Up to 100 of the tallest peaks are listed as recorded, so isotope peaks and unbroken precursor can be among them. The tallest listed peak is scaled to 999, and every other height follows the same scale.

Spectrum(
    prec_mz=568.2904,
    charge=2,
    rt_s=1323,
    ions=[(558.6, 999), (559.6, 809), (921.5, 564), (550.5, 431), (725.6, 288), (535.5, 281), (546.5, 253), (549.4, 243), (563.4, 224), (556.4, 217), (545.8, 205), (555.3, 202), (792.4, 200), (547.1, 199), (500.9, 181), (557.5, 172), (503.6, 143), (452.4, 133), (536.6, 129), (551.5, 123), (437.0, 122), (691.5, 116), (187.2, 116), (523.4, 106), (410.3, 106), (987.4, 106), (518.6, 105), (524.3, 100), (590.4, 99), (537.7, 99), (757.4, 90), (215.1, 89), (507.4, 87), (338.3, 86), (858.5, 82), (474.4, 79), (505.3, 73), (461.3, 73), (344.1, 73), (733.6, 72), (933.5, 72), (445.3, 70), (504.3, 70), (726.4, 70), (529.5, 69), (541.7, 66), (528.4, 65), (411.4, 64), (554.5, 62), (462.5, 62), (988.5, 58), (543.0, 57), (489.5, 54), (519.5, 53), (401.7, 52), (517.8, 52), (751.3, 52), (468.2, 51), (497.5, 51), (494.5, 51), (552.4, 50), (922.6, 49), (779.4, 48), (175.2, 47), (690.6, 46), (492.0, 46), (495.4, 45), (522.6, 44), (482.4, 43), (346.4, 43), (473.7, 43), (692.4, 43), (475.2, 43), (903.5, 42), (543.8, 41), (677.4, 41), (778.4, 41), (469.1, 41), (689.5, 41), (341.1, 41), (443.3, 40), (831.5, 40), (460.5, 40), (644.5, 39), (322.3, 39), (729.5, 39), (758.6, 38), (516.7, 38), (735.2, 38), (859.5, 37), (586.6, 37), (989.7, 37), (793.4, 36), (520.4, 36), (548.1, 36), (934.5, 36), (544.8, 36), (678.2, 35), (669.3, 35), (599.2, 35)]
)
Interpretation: TIETQPQYR (high, 99%)
Mods: none
Monoisotopic mass: 1134.5669 Da
Intensity explained: 20%
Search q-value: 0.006
Fragment annotation: 175.2 y(1), 187.2 a(2), 215.1 b(2), 338.3 y(2), 445.3 b(4), 555.3 b(5)-H2O, 556.4 b(5)-NH3, 563.4 y(4), 691.5 y(5), 692.4 y(5) iso1, 792.4 y(6), 793.4 y(6) iso1, 903.5 y(7)-H2O, 921.5 y(7), 922.6 y(7) iso1

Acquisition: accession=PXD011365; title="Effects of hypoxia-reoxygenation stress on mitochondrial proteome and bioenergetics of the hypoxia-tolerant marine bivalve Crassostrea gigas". Sample source (organism): Magallana gigas. Conditions of this sample: material: gill mitochondria. Proteins were cut into peptides with trypsin. Frag. method: CID. Fragment m/z values are accurate only to about 0.5.